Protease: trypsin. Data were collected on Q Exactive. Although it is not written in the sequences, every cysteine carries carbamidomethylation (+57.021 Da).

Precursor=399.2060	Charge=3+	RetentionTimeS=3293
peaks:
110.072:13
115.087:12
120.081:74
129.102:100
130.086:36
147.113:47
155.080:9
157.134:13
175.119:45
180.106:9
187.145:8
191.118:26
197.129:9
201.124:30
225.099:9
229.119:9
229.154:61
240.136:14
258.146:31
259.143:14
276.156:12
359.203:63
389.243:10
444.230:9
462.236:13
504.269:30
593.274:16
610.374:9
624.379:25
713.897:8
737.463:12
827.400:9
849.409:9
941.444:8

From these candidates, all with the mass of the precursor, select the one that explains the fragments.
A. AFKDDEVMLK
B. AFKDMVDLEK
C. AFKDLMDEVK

Candidate B, AFKDMVDLEK. Matched ions (b and y): 3 for A, 7 for B and 3 for C.

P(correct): 99%
Fragment assignments: F immonium 120.081, y1-H2O+ 129.102, y1-NH3+ 130.086, y1+ 147.113, a2+ 191.118, y2-H2O+ 258.146, y2+ 276.156, y3+ 389.243, b4-H2O+ 444.230, b4+ 462.236, y4+ 504.269, b5+ 593.274, y7+ 849.409